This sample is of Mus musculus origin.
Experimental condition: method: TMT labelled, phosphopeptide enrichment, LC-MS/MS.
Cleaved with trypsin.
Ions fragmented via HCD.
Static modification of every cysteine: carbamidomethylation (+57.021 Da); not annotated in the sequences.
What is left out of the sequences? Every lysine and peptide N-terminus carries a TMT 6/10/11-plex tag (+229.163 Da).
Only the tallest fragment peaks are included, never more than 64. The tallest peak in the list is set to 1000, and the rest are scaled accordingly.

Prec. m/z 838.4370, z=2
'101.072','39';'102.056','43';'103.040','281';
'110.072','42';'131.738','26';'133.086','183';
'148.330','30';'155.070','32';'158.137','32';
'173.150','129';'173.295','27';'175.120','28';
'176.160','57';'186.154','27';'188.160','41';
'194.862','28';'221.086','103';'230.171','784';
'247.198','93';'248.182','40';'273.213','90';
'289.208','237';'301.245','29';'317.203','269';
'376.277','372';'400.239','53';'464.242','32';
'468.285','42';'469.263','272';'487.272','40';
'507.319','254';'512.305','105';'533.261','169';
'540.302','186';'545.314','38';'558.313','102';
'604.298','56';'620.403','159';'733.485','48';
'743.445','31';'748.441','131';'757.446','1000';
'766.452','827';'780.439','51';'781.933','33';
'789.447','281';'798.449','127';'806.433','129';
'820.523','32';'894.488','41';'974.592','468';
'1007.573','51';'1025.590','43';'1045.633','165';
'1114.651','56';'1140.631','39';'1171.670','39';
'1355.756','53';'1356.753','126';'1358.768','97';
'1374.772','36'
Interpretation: SM[Oxidation]S[Phospho]APGSLLMK (0.99)
Mods: oxidation on M2 and phosphorylation on S3
Calculated monoisotopic mass: 1674.8492 Da
Precursor error: +6.1 ppm
Matched intensity: 43%
Protein match: Calcium/calmodulin-dependent protein kinase kinase 1 (Camkk1, Q8VBY2)
Precursor neutral mass: 1674.859 Da
Peaks accounted for: 376.277 is y1 +K, 507.319 is y2 +M, 620.403 is y3 +L, 733.485 is y4 +L, 820.523 is y5 +S, 974.592 is y7 +PG, 1045.633 is y8 +A, 317.203 is b1 +S, 464.242 is b2 +M[Oxidation], 1114.651 is y9-98, 400.239 is b2-64, 533.261 is b3-98, 604.298 is b4-98, 289.208 is a1, 789.447 is p-98^2+, 806.433 is p-64^2+, 468.285 is internal-PGSLL, 230.171 is cleaved tag